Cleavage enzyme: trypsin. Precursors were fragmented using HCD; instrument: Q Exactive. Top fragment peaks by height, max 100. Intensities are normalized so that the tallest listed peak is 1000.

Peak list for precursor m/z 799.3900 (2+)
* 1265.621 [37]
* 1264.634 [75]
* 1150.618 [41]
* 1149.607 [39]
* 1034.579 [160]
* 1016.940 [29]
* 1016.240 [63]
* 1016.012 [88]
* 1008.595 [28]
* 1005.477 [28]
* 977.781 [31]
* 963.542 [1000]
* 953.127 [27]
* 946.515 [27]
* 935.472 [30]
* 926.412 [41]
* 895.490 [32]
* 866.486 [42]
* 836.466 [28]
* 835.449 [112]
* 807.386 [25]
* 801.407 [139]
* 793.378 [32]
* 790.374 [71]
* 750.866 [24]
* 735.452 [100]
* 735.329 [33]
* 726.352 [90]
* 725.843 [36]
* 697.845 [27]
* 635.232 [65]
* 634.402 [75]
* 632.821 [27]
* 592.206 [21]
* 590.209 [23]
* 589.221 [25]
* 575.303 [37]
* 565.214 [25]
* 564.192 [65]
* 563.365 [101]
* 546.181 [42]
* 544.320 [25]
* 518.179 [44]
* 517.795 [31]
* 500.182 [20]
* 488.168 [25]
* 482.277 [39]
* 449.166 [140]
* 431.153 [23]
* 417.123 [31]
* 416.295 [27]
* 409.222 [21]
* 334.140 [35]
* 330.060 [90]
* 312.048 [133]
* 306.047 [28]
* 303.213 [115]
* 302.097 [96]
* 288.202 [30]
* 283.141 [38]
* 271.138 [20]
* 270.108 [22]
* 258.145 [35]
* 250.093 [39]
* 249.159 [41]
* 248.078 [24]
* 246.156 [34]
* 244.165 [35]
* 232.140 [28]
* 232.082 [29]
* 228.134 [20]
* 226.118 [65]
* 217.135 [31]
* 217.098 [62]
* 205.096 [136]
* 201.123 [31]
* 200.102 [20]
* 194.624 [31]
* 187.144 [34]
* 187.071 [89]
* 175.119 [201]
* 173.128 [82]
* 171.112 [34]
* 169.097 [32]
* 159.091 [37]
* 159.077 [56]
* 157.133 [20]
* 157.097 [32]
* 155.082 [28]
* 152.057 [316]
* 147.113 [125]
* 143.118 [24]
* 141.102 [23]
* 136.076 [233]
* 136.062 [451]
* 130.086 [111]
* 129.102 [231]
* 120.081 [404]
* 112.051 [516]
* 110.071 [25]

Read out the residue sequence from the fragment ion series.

For precursor m/z 799.3900 and charge 2+: neutral mass 1596.765 Da.

y series, C-terminal residue first, counted from water plus a proton (19.018):
y1 147.113: +128.095 = K
y2 303.213: +156.100 = R
y3 416.295: +113.082 = L/I
y4 563.365: +147.070 = F
y5 634.402: +71.037 = A
y6 735.452: +101.050 = T
y7 866.486: +131.034 = M
y8 963.542: +97.056 = P
y9 1034.579: +71.037 = A
y10 1149.607: +115.028 = D
y11 1264.634: +115.027 = D
From: last y ion; to: whole peptide (MH+); difference: 333.14 = a gap (could be F + W, in either order)

b ions: N-terminus first, starting mass one proton (1.007):
b2 205.096: +204.089 = a gap (could be F + G, in either order)
b3 334.140: +129.044 = E
b4 449.166: +115.026 = D
b5 564.192: +115.026 = D
b6 635.232: +71.040 = A

Result: [gap 204.089]EDDAPMTAFLRK, incomplete where a mass is shown. Mass does not tell L from I, so L stands for either.

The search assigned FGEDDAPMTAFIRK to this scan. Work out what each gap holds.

FG accounts for the 204.089 gap (calc. 204.090).
Peptide mass: 1596.761 Da (calculated).

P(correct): 0.99
Ions assigned: y1 (147.113); y2 (303.213); y3 (416.295); y4 (563.365); y5 (634.402); y6 (735.452); y7 (866.486); y8 (963.542); y8++ (482.277); y9 (1034.579); y9++ (517.795); y10 (1149.607); y10++ (575.303); y11 (1264.634); y11++ (632.821); b2 (205.096); b3 (334.140); b4 (449.166); b5 (564.192); b6 (635.232); y1-H2O (129.102); y1-NH3 (130.086); y8-NH3 (946.515); b4-H2O (431.153); b5-H2O (546.181); prec-H2O++ (790.374); int AP-CO (141.102); int GE-CO (159.077); int AP (169.097); int GE (187.071); int GED (302.097); int GEDD (417.123); imm(F) (120.081); y10 isotope (1150.618)